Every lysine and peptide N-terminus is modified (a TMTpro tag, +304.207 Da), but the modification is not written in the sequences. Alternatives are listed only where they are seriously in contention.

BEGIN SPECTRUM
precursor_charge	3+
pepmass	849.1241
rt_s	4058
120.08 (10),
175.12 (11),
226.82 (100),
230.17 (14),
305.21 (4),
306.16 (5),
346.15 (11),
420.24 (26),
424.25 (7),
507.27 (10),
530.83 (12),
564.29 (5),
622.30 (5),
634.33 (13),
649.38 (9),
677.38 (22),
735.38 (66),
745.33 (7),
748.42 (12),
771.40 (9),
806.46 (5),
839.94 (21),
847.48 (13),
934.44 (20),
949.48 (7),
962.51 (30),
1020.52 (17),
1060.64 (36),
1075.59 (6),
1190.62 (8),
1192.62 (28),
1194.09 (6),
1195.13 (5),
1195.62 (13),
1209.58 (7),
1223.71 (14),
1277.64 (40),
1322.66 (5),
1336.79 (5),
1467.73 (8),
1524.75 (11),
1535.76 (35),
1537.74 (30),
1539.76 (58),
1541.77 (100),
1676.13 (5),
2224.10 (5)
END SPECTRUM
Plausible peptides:
1. EAEGQDFQLYPGELGKR 90%
Modifications: only the fixed ones
Theoretical neutral mass: 2544.3469 Da
Share of listed intensity explained: 16%
Cleavages seen: 6 of 16
Fragment annotation: 175.12 is y1 +R; 1060.64 is y7; 530.83 is y7 2+; 1223.71 is y8 +Y; 1336.79 is y9 +L; 806.46 is y11 2+ +FQ; 634.33 is b3 +EAE; 934.44 is b6 +GQD; 1209.58 is b8 +FQ; 1322.66 is b9 +L; 120.08 is immonium F; 305.21 is intact tag
Likely interfering peptide: DSGIAVDLTSAGMR (2+), giving 306.16 is y2; 507.27 is b2; 564.29 is b3; 622.30 is y6; 677.38 is b4; 735.38 is y7; 748.42 is b5; 847.48 is b6; 949.48 is y9; 962.51 is b7; 1020.52 is y10; 1075.59 is b8; 1190.62 is y12; 1277.64 is y13

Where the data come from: Proteins were subjected to digestion with trypsin. Acquired on Orbitrap Fusion Lumos.